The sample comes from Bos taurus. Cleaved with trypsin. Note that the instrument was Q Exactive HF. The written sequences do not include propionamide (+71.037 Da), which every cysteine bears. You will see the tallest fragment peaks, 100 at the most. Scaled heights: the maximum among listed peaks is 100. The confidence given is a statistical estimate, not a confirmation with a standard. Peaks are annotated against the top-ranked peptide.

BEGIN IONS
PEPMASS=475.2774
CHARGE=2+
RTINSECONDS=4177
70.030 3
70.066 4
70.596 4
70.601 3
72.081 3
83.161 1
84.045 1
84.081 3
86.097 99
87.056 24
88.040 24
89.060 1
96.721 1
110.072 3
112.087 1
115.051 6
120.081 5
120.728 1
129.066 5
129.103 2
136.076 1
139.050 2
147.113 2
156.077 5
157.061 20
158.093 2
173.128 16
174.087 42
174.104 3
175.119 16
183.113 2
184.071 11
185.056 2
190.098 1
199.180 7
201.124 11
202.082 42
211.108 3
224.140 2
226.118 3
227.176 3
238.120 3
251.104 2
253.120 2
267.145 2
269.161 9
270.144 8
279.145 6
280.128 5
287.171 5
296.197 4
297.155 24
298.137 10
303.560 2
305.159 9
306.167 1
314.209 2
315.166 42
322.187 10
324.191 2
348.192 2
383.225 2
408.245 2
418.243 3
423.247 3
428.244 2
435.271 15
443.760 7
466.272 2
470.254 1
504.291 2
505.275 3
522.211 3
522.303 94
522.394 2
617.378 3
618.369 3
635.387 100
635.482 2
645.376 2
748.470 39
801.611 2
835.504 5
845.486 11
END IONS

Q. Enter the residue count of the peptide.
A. The peptide is 8 residues long.

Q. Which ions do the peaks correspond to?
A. [(175.119, "y1 +R"), (322.187, "y2 +F"), (435.271, "y3 +L"), (522.303, "y4 +S"), (635.387, "y5 +L"), (748.470, "y6 +L"), (835.504, "y7 +S"), (202.082, "b2 +NS"), (315.166, "b3 +L"), (158.093, "y1-17"), (305.159, "y2-17"), (418.243, "y3-17"), (504.291, "y4-18"), (505.275, "y4-17"), (617.378, "y5-18"), (184.071, "b2-18"), (185.056, "b2-17"), (297.155, "b3-18"), (298.137, "b3-17"), (87.056, "a1"), (174.087, "a2"), (287.171, "a3"), (466.272, "precursor-18^2+"), (173.128, "SL-28 internal"), (183.113, "SL-18 internal"), (199.180, "LL-28 internal"), (201.124, "SL internal"), (227.176, "LL internal"), (296.197, "SLL-18 internal"), (314.209, "SLL internal"), (348.192, "SLF internal"), (86.097, "imm. L/I"), (112.087, "imm. R-17"), (120.081, "imm. F")]

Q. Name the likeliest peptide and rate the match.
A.
- NSLLSLFR, probability 99%

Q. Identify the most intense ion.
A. The peak at m/z 635.387 is y5: the last 5 residues (LSLFR), charge 1+.

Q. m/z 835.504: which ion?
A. The identity of the m/z 835.504 peak is y7: the last 7 residues (SLLSLFR), charge 1+.